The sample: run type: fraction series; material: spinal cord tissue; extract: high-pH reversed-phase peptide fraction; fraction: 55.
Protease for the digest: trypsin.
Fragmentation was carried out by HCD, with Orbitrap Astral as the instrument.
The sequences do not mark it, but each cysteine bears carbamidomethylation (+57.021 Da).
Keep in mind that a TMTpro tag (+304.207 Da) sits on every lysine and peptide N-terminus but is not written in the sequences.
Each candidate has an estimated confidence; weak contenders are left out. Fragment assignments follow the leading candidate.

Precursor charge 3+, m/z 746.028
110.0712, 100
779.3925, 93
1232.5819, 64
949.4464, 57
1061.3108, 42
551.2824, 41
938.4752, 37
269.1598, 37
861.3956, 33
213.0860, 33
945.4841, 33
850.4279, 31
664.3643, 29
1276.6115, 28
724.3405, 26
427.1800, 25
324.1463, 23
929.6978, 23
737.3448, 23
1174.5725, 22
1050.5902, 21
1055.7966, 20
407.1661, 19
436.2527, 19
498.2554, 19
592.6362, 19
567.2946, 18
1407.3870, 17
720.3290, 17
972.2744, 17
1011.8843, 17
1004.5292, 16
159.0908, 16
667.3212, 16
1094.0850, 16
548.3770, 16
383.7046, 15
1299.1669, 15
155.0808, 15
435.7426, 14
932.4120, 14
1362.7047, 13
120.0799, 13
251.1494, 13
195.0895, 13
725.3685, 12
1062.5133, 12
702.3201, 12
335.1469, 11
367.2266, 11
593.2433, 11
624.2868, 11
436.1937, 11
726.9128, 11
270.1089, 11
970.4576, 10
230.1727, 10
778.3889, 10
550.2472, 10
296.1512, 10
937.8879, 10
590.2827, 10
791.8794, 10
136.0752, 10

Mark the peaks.
ion	m/z
y2 +HL	269.16
y5 +PDW	667.32
y6 +G	724.34
y7 +H	861.40
y10 +VDV	1174.57
b1 +M	436.25
b2 +D	551.28
b3 +I	664.36
b4 +D	779.39
b5 +A	850.43
b7 +PD	1062.51
b9 +VD	1276.61
y2-H2O	251.15
y13-H2O++	720.33
int. GPD	270.11
int. HGPD	407.17
int. PDVD	427.18
imm. H	110.07
imm. W	159.09

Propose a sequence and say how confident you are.
MDIDAPDVDVHGPDWHL (prob. 99%)